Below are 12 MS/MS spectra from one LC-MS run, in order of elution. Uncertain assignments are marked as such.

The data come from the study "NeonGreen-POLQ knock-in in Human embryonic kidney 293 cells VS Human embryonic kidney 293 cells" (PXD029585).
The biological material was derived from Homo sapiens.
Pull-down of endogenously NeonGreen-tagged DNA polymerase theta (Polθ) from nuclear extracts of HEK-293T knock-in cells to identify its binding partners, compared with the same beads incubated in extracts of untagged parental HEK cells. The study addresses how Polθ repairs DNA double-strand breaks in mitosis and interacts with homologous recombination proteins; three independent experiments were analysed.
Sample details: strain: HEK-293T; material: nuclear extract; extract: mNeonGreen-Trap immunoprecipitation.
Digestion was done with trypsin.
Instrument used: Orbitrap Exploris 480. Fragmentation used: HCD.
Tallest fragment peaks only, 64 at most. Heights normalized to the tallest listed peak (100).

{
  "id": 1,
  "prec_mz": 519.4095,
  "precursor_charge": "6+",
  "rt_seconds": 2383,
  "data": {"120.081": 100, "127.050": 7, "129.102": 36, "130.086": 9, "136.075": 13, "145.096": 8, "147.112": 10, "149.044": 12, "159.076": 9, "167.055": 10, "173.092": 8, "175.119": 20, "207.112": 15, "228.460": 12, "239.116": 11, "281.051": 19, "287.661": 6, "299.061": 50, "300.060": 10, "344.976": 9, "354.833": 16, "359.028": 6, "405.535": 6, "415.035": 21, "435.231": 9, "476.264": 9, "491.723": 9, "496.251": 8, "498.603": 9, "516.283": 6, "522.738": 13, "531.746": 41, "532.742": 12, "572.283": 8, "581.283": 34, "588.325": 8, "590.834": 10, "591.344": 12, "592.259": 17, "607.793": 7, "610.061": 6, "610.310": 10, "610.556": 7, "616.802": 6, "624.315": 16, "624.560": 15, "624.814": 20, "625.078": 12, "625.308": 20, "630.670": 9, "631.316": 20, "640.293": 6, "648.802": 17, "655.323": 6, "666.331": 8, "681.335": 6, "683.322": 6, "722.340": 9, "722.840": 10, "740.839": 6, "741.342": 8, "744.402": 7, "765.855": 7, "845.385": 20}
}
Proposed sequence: HTMHVGR(+14.02)GGDVFGDTSFLSNHGGSSGSTHR
Probability correct: 30%
Next best: HTMHVGRGGD(+14.02)VFGDTSFLSNHGGSSGSTHR 5%
Ion assignments (top candidate): 120.08 = Imm-F | 531.75 = b10++ | 581.28 = b11++ | 845.39 = y9 | 175.12 = y1 | 592.26 = y12++ | 648.80 = y13++ | 354.83 = b10+++ | 207.11 = y3++ | 522.74 = b10-H2O++ | 239.12 = b2 | 722.84 = y14++ isotope | 491.72 = y10++ | 722.34 = y14++ | 741.34 = y22+++ | 572.28 = b11-H2O++ | 765.86 = y15++ | 740.84 = b14++ | 683.32 = b13++ | 640.29 = y13-NH3++

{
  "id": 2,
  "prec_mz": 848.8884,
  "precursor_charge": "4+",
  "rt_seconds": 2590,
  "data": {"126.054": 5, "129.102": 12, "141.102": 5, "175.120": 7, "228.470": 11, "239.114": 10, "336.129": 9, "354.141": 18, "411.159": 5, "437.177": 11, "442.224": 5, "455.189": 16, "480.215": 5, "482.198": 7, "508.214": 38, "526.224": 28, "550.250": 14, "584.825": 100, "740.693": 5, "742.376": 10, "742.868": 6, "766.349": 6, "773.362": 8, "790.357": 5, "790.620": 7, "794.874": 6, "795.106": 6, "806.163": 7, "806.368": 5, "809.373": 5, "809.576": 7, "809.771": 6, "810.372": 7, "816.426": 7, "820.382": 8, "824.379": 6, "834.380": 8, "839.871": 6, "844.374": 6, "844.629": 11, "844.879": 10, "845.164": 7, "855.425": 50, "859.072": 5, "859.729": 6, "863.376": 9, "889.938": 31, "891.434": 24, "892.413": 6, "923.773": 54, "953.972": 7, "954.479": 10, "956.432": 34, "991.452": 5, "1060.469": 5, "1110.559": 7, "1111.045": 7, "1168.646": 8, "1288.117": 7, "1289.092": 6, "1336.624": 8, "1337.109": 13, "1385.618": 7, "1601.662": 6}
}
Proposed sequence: SEHTAPPPEEPTDKS(+79.97)PEAEDPLGVERTPSGR
Probability correct: 90%
Next best: none found
Cleavages seen: 11 of 30 | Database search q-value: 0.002 | Source protein: Zinc finger protein 512B (ZNF512B, Q96KM6) | Location: 651-681 | Order not shown by the fragments: S1-H3, P8-E10, P11-T12, D13-S15, P16-E17, A18-D20, P21-G30
Ion assignments: 584.83 = y11++ | 855.43 = y16++ | 508.21 = b5-H2O | 956.43 = y26+++ | 889.94 = y17-H3PO4++ | 526.22 = b5 | 354.14 = b3 | 455.19 = b4 | 550.25 = internal PPPEE | 1337.11 = y24++ | 437.18 = b4-H2O | 844.63 = parent-NH3++++ | 239.11 = internal HT | 742.38 = y14++ | 844.88 = parent-NH3++++ isotope | 954.48 = y18-H3PO4++ isotope | 336.13 = b3-H2O | 1336.62 = y25-H3PO4++ | 1168.65 = y11 | 773.36 = y21+++ | 1110.56 = y21-H3PO4++ | 953.97 = y18-H3PO4++ | 1288.12 = y24-H3PO4++ | 175.12 = y1 | 1385.62 = y25++ | 824.38 = parent-H3PO4++++ | 844.37 = parent-H2O++++ | 1060.47 = y19++

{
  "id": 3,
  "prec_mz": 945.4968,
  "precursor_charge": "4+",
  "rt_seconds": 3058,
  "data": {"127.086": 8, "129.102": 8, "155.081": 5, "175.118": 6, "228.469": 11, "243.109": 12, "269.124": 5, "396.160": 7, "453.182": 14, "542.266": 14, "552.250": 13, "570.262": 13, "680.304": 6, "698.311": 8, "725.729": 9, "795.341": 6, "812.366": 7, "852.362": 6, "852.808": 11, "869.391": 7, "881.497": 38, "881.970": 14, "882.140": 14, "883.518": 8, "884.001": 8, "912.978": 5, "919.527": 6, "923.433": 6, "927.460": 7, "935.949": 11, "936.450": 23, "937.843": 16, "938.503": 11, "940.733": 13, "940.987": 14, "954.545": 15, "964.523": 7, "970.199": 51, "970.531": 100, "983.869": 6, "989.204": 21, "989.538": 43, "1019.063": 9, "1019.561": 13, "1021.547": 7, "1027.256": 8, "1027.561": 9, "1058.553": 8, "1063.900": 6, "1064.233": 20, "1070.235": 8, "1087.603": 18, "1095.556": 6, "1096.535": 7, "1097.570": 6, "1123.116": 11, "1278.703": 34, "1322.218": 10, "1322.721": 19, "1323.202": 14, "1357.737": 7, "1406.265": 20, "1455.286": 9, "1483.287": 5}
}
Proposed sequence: AGGGGGGGVQNGPPASPTLAHEAAPLPAGRPRPTTNLFTK selected as M+2
Probability correct: 90%
Next best: none found
Cleavages seen: 15 of 39 | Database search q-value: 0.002 | Source protein: MAP/microtubule affinity-regulating kinase 4 (MARK4, Q96L34) | Location: 579-618 | Order not shown by the fragments: A1-G2, G5-V9, P17-L19, P25-K40
Ion assignments: 970.53 = y28+++ isotope | 970.20 = y28+++ | 989.54 = y29+++ isotope | 1278.70 = y24++ | 989.20 = y29+++ | 1406.27 = y27++ | 1322.72 = y25++ isotope | 1087.60 = y20++ | 937.84 = y27+++ | 954.55 = y18++ | 453.18 = b8-H2O | 542.27 = a9 | 940.99 = parent-NH3++++ isotope | 552.25 = b9-H2O | 1019.56 = y19++ isotope | 940.73 = parent-NH3++++ | 570.26 = b9 | 243.11 = b4 | 852.81 = y24+++ | 1123.12 = y21++ | 1322.22 = y25++ | 1019.06 = y19++ | 129.10 = y1-H2O | 127.09 = internal GP-CO | 883.52 = y16++ | 698.31 = b10 | 869.39 = b12 | 812.37 = b11 | 396.16 = b7-H2O | 1357.74 = y26++ | 852.36 = b12-NH3 | 795.34 = b11-NH3 | 680.30 = b10-H2O | 912.98 = y38++++ | 1483.29 = y29++ | 155.08 = internal GP | 269.12 = internal NGP

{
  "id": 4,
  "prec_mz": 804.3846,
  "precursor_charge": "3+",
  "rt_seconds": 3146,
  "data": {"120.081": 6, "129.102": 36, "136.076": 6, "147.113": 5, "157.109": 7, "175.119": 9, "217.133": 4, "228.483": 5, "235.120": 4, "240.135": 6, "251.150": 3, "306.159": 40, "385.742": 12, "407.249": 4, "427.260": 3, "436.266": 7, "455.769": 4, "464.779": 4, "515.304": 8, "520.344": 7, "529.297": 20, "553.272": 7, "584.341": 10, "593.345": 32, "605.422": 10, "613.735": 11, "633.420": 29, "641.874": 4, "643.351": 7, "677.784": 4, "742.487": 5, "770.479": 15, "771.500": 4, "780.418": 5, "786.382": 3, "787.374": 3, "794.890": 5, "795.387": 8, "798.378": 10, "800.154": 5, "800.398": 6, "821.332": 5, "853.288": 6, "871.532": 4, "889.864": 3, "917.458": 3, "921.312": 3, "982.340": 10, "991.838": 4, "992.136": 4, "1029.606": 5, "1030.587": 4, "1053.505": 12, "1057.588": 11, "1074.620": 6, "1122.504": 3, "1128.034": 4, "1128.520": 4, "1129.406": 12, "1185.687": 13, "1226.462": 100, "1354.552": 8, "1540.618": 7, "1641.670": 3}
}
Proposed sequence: RHILIHTGEKPFECD(-18.01)ICDM(+15.99)R
Probability correct: 40%
Next best: RHILIHTGEKPFECDICD(-18.01)M(+15.99)R 40%
Source protein: Zinc finger protein 740 (ZNF740, Q8NDX6) | Location: 118-137
Ion assignments (top candidate): 1226.46 = y10 | 593.35 = b10++ | 633.42 = b5 | 529.30 = b9++ | 770.48 = b6 | 1185.69 = b10 | 1129.41 = y9 | 385.74 = b6++ | 1057.59 = b9 | 613.74 = y10++ | 584.34 = b10-H2O++ | 798.38 = parent-H2O+++ | 605.42 = a5 | 982.34 = y8 | 175.12 = y1 | 1354.55 = y11 | 157.11 = y1-H2O | 520.34 = b4 | 436.27 = b7++ | 1540.62 = y13 | 853.29 = y7 | 120.08 = Imm-F | 742.49 = a6 | 821.33 = y14++ | 641.87 = b11++ | 455.77 = b8-H2O++ | 464.78 = b8++ | 677.78 = y11++ | 871.53 = b7 | 1128.03 = y19++ | 407.25 = b3 | 427.26 = b7-H2O++ | 251.15 = internal HI | 889.86 = y15++ | 1641.67 = y14

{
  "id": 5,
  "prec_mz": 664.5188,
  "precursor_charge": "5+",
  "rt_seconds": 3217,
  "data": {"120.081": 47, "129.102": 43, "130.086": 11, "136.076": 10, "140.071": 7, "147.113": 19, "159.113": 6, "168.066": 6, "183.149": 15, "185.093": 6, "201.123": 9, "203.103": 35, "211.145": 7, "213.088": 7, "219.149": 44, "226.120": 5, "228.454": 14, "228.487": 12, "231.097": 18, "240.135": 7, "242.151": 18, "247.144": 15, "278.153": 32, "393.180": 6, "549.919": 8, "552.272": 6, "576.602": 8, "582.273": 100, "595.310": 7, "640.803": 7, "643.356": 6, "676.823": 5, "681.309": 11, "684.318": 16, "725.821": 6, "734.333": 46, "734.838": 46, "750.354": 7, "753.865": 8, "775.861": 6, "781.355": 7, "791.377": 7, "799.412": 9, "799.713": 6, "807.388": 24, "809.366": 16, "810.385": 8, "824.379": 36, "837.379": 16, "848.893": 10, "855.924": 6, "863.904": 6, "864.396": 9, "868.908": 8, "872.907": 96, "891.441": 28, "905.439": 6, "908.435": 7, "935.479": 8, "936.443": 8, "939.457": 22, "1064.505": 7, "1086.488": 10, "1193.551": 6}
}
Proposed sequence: TEGDLQGDHQKEVALDITSSEEKPDVSFDK selected as M+1
Probability correct: 90%
Next best: none found
Cleavages seen: 13 of 29 | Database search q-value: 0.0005 | Source protein: Complex I intermediate-associated protein 30, mitochondrial (NDUFAF1, Q9Y375) | Location: 55-84 | Order not shown by the fragments: T1-E2, G3-A14, P24-D25, V26-D29
Ion assignments: 120.08 = Imm-F | 734.84 = y13++ | 129.10 = y1-H2O | 203.10 = a2 | 807.39 = y7 | 147.11 = y1 | 231.10 = b2 | 684.32 = y12++ | 130.09 = y1-NH3 | 848.89 = y15++ | 868.91 = b16++ | 935.48 = y8 | 908.44 = b25+++ | 213.09 = b2-H2O | 791.38 = y14++ | 640.80 = y11++ | 1064.51 = y9 | 595.31 = y5 | 1193.55 = y10 | 905.44 = y16++

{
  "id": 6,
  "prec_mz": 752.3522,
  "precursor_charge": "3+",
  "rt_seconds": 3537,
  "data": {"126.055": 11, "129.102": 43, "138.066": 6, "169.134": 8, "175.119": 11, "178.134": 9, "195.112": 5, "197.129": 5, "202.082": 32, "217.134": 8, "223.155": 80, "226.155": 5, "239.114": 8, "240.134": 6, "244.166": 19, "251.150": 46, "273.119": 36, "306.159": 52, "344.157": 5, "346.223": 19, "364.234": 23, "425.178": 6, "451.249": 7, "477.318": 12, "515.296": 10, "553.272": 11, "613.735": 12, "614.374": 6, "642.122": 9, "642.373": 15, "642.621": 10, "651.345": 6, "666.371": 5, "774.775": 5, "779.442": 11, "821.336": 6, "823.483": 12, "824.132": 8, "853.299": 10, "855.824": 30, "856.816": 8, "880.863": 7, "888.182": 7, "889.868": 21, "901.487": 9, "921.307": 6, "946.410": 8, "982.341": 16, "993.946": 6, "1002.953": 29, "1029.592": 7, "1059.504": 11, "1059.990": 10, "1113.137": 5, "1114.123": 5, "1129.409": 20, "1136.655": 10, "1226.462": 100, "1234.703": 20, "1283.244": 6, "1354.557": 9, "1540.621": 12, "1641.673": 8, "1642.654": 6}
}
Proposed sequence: HILIHTGEKPFECD(-18.01)ICDM(+15.99)R
Probability correct: 40%
Next best: HILIHTGEKPFECDICD(-18.01)M(+15.99)R 40%
Source protein: Zinc finger protein 740 (ZNF740, Q8NDX6) | Location: 119-137
Ion assignments (top candidate): 1226.46 = y10 | 223.16 = a2 | 251.15 = b2 | 1002.95 = y17++ | 364.23 = b3 | 889.87 = y15++ | 1129.41 = y9 | 346.22 = b3-H2O | 982.34 = y8 | 613.74 = y10++ | 477.32 = b4 | 1540.62 = y13 | 175.12 = y1 | 1059.50 = y18++ | 515.30 = b9++ | 853.30 = y7 | 1354.56 = y11 | 901.49 = b8 | 239.11 = internal HT | 1641.67 = y14 | 946.41 = y16++ | 880.86 = y15-H2O++ | 451.25 = b8++ | 1029.59 = b9 | 821.34 = y14++ | 993.95 = y17-H2O++ | 614.37 = b5 | 425.18 = internal HTGE | 226.16 = internal KP

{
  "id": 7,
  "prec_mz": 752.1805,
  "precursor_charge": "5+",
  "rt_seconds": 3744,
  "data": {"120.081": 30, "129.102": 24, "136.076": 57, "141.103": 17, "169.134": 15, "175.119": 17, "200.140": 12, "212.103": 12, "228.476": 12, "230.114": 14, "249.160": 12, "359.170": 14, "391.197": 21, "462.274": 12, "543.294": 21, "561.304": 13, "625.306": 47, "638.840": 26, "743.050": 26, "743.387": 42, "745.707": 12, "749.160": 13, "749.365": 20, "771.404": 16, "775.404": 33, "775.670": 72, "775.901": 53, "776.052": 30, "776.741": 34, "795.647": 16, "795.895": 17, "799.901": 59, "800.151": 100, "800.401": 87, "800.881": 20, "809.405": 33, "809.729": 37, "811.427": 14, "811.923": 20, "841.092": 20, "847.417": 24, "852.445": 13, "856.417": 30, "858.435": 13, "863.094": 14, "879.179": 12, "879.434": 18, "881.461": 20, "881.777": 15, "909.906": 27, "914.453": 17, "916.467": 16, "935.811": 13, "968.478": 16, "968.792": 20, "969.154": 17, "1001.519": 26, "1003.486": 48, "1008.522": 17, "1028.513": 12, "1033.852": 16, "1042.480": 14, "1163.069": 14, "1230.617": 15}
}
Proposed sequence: AGTFIAPPVYSNITPYQSHLRS(+79.97)PVRLADHPSER
Probability correct: 40%
Next best: AGTFIAPPVYSNITPY(+79.97)QSHLRSPVRLADHPSER 20%; AGTFIAPPVYSNITPYQS(+79.97)HLRSPVRLADHPSER 15%
Ion assignments (top candidate): 800.40 = y13++ | 136.08 = Imm-Y | 625.31 = y5 | 809.41 = y20+++ | 120.08 = Imm-F | 638.84 = y11++ | 391.20 = y3 | 543.29 = b6-H2O | 175.12 = y1 | 916.47 = y15-H2O++ | 968.48 = y24+++ | 1033.85 = y26+++ | 1163.07 = y19++ | 359.17 = b4-H2O | 230.11 = b3 | 561.30 = b6 | 212.10 = b3-H2O

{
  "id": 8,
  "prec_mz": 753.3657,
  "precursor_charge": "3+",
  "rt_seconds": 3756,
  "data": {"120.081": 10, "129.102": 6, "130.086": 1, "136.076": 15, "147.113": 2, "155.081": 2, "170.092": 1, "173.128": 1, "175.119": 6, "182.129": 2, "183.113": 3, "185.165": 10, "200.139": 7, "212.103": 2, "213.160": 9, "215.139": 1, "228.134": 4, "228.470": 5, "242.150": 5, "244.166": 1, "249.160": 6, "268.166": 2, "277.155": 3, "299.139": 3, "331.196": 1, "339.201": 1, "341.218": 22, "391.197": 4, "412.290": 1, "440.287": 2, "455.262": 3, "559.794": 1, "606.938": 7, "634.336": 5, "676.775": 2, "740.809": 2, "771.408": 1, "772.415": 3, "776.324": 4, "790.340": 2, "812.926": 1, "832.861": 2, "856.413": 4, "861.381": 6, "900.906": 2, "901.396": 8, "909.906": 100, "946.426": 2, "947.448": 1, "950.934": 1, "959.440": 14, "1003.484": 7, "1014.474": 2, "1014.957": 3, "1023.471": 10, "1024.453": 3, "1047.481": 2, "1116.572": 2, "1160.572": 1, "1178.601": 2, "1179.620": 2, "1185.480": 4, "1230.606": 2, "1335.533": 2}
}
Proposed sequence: VLQVPGLAQGGCCRED(-18.01)AM(+15.99)VASR
Probability correct: 15%
Next best: VLQVPGLAQGGCCREDAM(+15.99)VAS(-18.01)R 10%; VLQVPGLAQGGCCRE(-18.01)DAM(+15.99)VASR 10%
Ion assignments (top candidate): 909.91 = y18++ | 341.22 = b3 | 959.44 = y19++ | 1023.47 = y20++ | 185.17 = a2 | 213.16 = b2 | 901.40 = y18-NH3++ | 200.14 = internal QV-CO | 861.38 = y17++ | 175.12 = y1 | 242.15 = internal LQ | 228.13 = internal QV | 776.32 = y15++ | 1014.96 = y20-NH3++ | 440.29 = b4 | 900.91 = y18-H2O++ | 676.78 = y13++ | 155.08 = internal PG | 740.81 = y14++ | 832.86 = y16++ | 1014.47 = y9-H2O | 268.17 = internal PGL | 1335.53 = y13-NH3 | 950.93 = y19-NH3++ | 339.20 = internal PGLA | 412.29 = a4

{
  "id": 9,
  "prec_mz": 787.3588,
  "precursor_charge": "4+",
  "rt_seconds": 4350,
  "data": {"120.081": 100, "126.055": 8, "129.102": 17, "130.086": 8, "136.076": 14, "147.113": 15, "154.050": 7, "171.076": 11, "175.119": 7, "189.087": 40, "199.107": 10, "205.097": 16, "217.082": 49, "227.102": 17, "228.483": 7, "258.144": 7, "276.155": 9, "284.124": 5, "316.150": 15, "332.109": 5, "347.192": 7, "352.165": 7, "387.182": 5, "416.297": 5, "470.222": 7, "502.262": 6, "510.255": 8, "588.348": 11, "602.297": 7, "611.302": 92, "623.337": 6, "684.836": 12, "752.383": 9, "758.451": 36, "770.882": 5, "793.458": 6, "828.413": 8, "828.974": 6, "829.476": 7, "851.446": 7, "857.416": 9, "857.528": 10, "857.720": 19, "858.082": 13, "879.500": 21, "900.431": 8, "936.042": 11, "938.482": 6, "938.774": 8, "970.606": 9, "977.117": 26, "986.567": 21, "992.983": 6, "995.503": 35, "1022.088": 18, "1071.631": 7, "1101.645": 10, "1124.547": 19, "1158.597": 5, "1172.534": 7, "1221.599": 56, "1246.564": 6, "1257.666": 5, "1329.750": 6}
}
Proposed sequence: SEDDESGAGELTREELRQIAEEDFYEK selected as M+1
Probability correct: 90%
Next best: none found
Cleavages seen: 8 of 26 | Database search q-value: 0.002 | Source protein: DNA replication licensing factor MCM7 (MCM7, P33993) | Location: 309-335 | Order not shown by the fragments: S1-E2, G7-E15, L16-Y25
Ion assignments: 120.08 = Imm-F | 217.08 = b2 | 189.09 = a2 | 977.12 = y25+++ | 129.10 = y1-H2O | 147.11 = y1 | 136.08 = Imm-Y | 857.42 = y22+++ | 276.16 = y2 | 828.41 = y21+++ | 938.77 = y24+++ | 900.43 = y23+++ | 130.09 = y1-NH3 | 258.14 = y2-H2O | 332.11 = b3 | 770.88 = y12++

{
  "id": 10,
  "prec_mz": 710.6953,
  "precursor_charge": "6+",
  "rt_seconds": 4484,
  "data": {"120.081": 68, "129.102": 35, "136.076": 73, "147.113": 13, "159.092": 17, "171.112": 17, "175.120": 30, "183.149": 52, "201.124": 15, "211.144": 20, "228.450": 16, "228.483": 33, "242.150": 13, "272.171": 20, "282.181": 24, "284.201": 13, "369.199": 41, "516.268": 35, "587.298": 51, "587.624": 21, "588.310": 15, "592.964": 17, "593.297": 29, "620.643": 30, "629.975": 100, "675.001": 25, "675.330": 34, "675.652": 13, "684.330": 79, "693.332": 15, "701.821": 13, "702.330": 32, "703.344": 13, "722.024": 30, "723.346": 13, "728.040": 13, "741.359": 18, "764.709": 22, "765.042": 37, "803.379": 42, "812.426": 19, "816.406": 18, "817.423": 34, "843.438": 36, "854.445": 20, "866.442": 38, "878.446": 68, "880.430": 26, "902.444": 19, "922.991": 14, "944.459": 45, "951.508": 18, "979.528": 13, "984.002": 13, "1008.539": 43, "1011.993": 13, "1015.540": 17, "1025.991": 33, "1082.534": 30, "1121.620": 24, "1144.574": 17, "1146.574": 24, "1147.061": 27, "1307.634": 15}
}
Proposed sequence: LRVDFADTEHRYQQQYLQPLPLTHYELVTDAFGHR selected as M+2
Probability correct: 98%
Next best: none found
Cleavages seen: 17 of 34 | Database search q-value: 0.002 | Source protein: RNA-binding protein 15 (RBM15, Q96T37) | Location: 522-556 | Order not shown by the fragments: L1-D7, T8-Q13, P19-L20, P21-H24, D30-A31, G33-H34
Ion assignments: 629.98 = b15+++ | 684.33 = b16+++ | 136.08 = Imm-Y | 120.08 = Imm-F | 878.45 = y15++ | 183.15 = internal PL-CO | 944.46 = b15++ | 803.38 = y7 | 369.20 = y3 | 765.04 = b18+++ isotope | 516.27 = y4 | 817.42 = b7 | 1025.99 = b16++ | 702.33 = y6 | 175.12 = y1 | 722.02 = b17+++ | 1082.53 = b17++ | 880.43 = b14++ | 764.71 = b18+++ | 211.14 = internal PL | 902.44 = y8 | 741.36 = internal PLTHYE | 816.41 = b13++ | 1015.54 = y9 | 1144.57 = y10 | 1307.63 = y11 | 201.12 = internal VT | 242.15 = internal LQ

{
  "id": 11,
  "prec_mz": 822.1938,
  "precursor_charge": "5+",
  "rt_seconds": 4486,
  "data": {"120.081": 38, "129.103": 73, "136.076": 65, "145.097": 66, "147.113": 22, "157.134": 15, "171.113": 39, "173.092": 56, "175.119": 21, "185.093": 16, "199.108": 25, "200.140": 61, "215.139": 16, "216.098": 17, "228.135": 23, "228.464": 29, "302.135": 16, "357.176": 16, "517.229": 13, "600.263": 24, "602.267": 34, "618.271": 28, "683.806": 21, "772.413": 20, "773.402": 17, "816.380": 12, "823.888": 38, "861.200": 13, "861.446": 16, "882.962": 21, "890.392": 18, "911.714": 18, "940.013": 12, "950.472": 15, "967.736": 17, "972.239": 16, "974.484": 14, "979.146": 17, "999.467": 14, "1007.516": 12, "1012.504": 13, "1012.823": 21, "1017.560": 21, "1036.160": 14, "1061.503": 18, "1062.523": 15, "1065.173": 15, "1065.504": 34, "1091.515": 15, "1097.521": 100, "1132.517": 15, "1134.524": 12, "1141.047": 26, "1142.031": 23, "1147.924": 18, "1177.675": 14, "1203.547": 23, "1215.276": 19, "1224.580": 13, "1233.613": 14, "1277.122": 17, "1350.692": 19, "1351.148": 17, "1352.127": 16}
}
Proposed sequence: TAESQTPTPSATSFFSGKSPVTTLLECM(+15.99)HKLGNSCEFR selected as M+1
Probability correct: 90%
Next best: none found
Cleavages seen: 14 of 37 | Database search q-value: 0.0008 | Source protein: Double-stranded RNA-specific adenosine deaminase (ADAR, P55265) | Location: 596-633 | Order not shown by the fragments: T1-A2, S4-Q5, P7-T8, T12-F15, G17-K18, P20-V21, T22-F37
Ion assignments: 1097.52 = y19++ | 145.10 = a2 | 173.09 = b2 | 120.08 = Imm-F | 1065.50 = y29+++ isotope | 618.27 = b6 | 1141.05 = y20++ | 600.26 = b6-H2O | 175.12 = y1 | 1277.12 = y23++ | 357.18 = internal TPSA | 302.14 = b3 | 1065.17 = y29+++ | 1132.52 = y20-NH3++ | 1233.61 = y22++ | 1036.16 = y28+++ | 999.47 = y17++ | 1012.50 = y27+++ | 1224.58 = y22-H2O++ | 517.23 = b5 | 816.38 = b8

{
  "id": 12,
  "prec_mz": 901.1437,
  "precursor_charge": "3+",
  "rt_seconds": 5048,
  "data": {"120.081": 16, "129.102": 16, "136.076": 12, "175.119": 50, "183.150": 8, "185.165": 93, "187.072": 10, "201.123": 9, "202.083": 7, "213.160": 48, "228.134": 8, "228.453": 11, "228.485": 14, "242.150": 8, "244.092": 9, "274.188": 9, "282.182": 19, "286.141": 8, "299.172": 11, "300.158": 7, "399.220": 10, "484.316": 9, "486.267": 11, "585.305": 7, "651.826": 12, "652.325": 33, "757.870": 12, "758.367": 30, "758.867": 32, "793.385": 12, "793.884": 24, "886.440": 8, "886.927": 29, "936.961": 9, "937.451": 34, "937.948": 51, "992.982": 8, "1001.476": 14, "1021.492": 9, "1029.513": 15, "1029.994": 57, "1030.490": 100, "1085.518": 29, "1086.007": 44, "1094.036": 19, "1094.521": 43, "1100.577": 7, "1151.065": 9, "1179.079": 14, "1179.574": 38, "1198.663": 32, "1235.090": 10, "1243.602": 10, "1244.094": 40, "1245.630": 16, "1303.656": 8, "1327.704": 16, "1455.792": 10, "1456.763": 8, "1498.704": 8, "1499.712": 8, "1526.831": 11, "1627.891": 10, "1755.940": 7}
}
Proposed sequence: IVNSSMELAQTAKEPYNYFLLLR selected as M+1
Probability correct: 90%
Next best: none found
Cleavages seen: 10 of 22 | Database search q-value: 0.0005 | Source protein: Transformation/transcription domain-associated protein (TRRAP, Q9Y4A5) | Location: 739-761 | Order not shown by the fragments: I1-V2, N3-S5, M6-A9, P15-F19
Ion assignments: 185.17 = a2 | 175.12 = y1 | 213.16 = b2 | 1198.66 = y9 | 1085.52 = b19-NH3++ | 1094.04 = b19++ | 1245.63 = b12 | 1327.70 = y10 | 120.08 = Imm-F | 136.08 = Imm-Y | 1526.83 = y12 | 1455.79 = y11 | 1627.89 = y13 | 1100.58 = y18++ | 1755.94 = y14